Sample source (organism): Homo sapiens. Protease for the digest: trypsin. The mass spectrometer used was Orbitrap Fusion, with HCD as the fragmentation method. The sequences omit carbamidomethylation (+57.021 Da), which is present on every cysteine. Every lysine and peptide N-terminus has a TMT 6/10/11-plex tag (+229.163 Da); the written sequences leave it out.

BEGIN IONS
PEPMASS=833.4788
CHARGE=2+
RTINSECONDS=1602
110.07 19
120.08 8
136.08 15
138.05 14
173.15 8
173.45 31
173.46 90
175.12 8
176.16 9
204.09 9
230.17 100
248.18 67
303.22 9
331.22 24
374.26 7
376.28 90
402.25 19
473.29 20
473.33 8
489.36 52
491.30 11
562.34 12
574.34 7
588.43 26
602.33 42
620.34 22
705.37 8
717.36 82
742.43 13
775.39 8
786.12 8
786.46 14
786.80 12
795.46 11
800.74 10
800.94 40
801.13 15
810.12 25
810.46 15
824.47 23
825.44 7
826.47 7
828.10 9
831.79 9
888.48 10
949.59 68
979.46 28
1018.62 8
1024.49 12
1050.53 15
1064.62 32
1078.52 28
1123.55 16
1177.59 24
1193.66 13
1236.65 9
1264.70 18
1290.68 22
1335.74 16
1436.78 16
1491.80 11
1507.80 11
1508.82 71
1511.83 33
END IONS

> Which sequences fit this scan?
TAAEN[Deamidated]DFVVLK
Confidence: 0.99

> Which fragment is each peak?
imm F (120.08) | whole tag (230.17) | a1 (303.22) | b1 (331.22) | a2 (374.26) | y1 (376.28) | b2 (402.25) | b3 (473.29) | y2 (489.36) | a4 (574.34) | y3 (588.43) | b4 (602.33) | b5 (717.36) | parent-H2O 2+ (824.47) | y6 (949.59) | b7 (979.46) | a8 (1050.53) | y7 (1064.62) | b8 (1078.52) | b9 (1177.59) | y8 (1193.66) | y9 (1264.70) | b10 (1290.68) | y10 (1335.74)

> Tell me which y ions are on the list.
y1, y2, y3, y6, y7, y8, y9 and y10.

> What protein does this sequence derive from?
Keratin, type II cytoskeletal 4 (KRT4, P19013), residues 235 to 245.